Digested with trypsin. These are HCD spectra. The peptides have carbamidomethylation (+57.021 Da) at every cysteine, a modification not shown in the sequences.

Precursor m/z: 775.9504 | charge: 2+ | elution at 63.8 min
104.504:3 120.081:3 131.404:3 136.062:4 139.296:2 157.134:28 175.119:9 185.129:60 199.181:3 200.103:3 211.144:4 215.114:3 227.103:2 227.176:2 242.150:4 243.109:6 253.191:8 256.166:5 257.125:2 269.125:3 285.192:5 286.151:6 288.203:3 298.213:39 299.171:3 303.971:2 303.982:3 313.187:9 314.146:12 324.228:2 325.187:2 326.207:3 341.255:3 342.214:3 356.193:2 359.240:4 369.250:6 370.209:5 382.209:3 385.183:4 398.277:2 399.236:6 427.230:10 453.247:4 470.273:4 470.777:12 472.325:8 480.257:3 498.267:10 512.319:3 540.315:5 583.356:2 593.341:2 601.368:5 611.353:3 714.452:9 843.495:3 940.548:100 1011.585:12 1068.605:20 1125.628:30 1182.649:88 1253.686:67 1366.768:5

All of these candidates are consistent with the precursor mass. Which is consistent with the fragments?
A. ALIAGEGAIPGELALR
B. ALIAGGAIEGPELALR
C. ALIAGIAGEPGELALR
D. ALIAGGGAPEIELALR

Select D (ALIAGGGAPEIELALR). Matching b and y ions: 12 for A, 13 for B, 12 for C and 20 for D.

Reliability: confident
Ions assigned:
a2	157.134
y1	175.119
b2	185.129
internal-LI-CO	199.181
internal-PE	227.103
internal-LI	227.176
internal-IAG	242.150
internal-AGGG	243.109
y2	288.203
b3	298.213
internal-IAGG	299.171
a4	341.255
y3-NH3	342.214
y3	359.240
b4	369.250
y8++	470.777
y4	472.325
a7	512.319
b7	540.315
y5-H2O	583.356
b8-H2O	593.341
y5	601.368
b8	611.353
y6	714.452
y7	843.495
y8	940.548
y9	1011.585
y10	1068.605
y11	1125.628
y12	1182.649
y13	1253.686
y14	1366.768